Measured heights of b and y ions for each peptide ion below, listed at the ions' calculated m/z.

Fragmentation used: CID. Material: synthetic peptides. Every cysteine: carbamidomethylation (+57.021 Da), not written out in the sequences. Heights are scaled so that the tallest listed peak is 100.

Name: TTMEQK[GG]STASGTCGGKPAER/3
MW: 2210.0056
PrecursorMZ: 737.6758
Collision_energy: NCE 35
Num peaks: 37
304.162 1 y_2+
334.143 1 b_3+
417.195 1 b_6++
437.714 7 y_8++
460.711 3 b_7++
463.186 5 b_4+
472.251 29 y_4+
488.237 3 y_9++
516.748 9 y_10++
560.264 23 y_11++
590.269 4 b_10++
591.244 5 b_5+
595.783 18 y_12++
600.346 4 y_5+
618.780 2 b_11++
646.307 15 y_13++
657.368 5 y_6+
669.304 12 b_12++
689.823 100 y_14++
714.389 17 y_7+
777.830 1 b_14++
806.341 1 b_15++
810.892 38 y_15++
833.382 13 b_6+
870.388 2 b_16++
874.420 8 y_8+
874.921 45 y_16++
920.414 4 b_7+
939.442 60 y_17++
975.468 7 y_9+
1004.962 54 y_18++
1018.954 7 b_19++
1021.462 3 b_8+
1032.489 4 y_10+
1092.499 3 b_9+
1119.521 1 y_11+
1179.531 2 b_10+

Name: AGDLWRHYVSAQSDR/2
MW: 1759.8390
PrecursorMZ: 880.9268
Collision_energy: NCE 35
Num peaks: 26
500.243 2 b_8++
505.237 1 y_4+
531.752 2 y_9++
543.256 3 b_5+
549.778 2 b_9++
576.274 3 y_5+
593.294 2 b_10++
609.802 3 y_10++
663.306 9 y_6+
692.841 3 b_12++
699.357 10 b_6+
702.842 3 y_11++
759.384 100 y_12++
762.374 8 y_7+
793.871 4 b_14++
816.898 8 y_13++
836.416 4 b_7+
845.408 1 y_14++
925.437 13 y_8+
999.480 5 b_8+
1062.496 37 y_9+
1098.548 9 b_9+
1185.580 2 b_10+
1256.617 4 b_11+
1384.676 2 b_12+
1586.735 32 b_14+

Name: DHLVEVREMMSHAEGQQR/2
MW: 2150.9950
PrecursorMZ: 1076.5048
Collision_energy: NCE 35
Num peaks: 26
366.177 2 b_3+
488.258 16 y_4+
594.288 2 b_5+
617.300 2 y_5+
688.337 3 y_6+
693.357 2 b_6+
779.864 23 y_13++
825.396 4 y_7+
832.880 1 b_14++
844.386 2 y_14++
849.458 3 b_7+
893.920 1 y_15++
912.428 7 y_8+
925.420 2 b_16++
950.462 4 y_16++
978.500 2 b_8+
989.449 8 b_17++
1018.991 100 y_17++
1043.469 3 y_9+
1174.509 6 y_10+
1240.581 2 b_10+
1303.552 5 y_11+
1464.672 2 b_12+
1535.709 1 b_13+
1558.721 1 y_13+
1664.752 8 b_14+

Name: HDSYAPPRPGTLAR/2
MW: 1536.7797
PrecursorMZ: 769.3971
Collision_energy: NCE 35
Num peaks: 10
253.093 2 b_2+
482.788 4 y_9++
503.188 1 b_4+
574.226 6 b_5+
614.362 5 y_6+
643.354 100 y_12++
700.868 3 y_13++
924.432 2 b_8+
964.569 3 y_9+
1363.675 4 b_13+

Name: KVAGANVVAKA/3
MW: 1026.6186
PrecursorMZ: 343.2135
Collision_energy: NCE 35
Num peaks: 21
194.631 15 y_4++
214.137 1 b_5++
218.150 1 y_2+
228.171 2 b_2+
244.166 6 y_5++
271.158 10 b_6++
289.187 41 y_3+
299.208 3 b_3+
301.187 5 y_6++
320.692 75 b_7++
336.706 3 y_7++
356.229 3 b_4+
370.227 26 b_8++
388.255 100 y_4+
400.735 1 y_9++
405.745 2 b_9++
427.266 5 b_5+
469.793 8 b_10++
487.324 8 y_5+
541.309 29 b_6+
640.378 13 b_7+

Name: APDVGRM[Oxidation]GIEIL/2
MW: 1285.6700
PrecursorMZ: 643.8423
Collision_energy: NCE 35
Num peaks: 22
245.186 10 y_2+
284.124 7 b_3+
374.229 3 y_3+
383.193 5 b_4+
457.232 15 b_9++
502.284 2 y_9++
521.753 78 b_10++
544.334 2 y_5+
559.797 7 y_10++
578.295 100 b_11++
596.315 5 b_6+
608.324 18 y_11++
691.370 1 y_6+
743.350 4 b_7+
800.372 3 b_8+
847.471 2 y_7+
904.492 14 y_8+
913.456 19 b_9+
1003.560 6 y_9+
1042.499 27 b_10+
1118.587 3 y_10+
1155.583 3 b_11+

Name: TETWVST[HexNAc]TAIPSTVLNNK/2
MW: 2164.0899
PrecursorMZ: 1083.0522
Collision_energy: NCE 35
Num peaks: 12
375.199 1 y_3+
488.283 4 y_4+
587.351 1 y_5+
617.293 4 b_5+
688.399 2 y_6+
704.325 1 b_6+
775.431 1 y_7+
872.484 100 y_8+
985.568 20 y_9+
1056.605 10 y_10+
1157.652 6 y_11+
1548.812 1 y_13+